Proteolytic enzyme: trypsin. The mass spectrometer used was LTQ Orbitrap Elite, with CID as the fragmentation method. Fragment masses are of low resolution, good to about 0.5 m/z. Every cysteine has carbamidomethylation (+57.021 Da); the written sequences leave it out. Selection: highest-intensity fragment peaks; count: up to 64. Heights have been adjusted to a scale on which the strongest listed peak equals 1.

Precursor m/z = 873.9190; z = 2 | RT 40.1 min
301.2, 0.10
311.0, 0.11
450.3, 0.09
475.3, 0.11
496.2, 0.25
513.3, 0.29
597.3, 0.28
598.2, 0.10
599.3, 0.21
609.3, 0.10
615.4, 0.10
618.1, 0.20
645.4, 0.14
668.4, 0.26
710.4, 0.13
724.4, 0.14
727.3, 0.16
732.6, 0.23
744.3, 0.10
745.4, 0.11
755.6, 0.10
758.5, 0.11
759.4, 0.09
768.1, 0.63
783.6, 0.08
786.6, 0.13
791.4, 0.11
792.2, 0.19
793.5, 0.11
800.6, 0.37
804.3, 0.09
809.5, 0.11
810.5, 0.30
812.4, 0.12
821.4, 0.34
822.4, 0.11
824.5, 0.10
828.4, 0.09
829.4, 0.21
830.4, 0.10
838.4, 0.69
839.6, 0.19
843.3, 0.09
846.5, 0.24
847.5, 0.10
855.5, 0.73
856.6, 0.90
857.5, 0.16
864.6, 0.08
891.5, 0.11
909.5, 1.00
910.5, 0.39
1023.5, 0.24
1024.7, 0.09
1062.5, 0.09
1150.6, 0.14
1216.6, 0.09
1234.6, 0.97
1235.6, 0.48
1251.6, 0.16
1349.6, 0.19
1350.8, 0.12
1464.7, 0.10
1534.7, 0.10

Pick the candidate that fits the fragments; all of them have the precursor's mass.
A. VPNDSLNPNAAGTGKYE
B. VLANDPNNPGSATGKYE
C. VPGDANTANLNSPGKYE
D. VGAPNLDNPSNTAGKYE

Answer: B (VLANDPNNPGSATGKYE).

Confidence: 99%
Explained peaks:
- y2, 311.0
- y4 or b5-NH3, 496.2
- b5, 513.3
- y5, 597.3
- y5 M+1, 598.2
- y12^2, 618.1
- y6, 668.4
- b7, 724.4
- y14^2, 732.6
- y15^2, 768.1
- b16^2, 800.6
- a8, 810.5
- y8, 812.4
- b8-NH3, 821.4
- b8-NH3 M+1, 822.4
- y16^2, 824.5
- b8, 838.4
- b8 M+1, 839.6
- y9-H2O, 891.5
- y9, 909.5
- y9 M+1, 910.5
- y10, 1023.5
- b11-NH3, 1062.5
- b12, 1150.6
- y12-H2O, 1216.6
- y12, 1234.6
- y12 M+1, 1235.6
- b13, 1251.6
- y13, 1349.6
- y13 M+1, 1350.8
- y15, 1534.7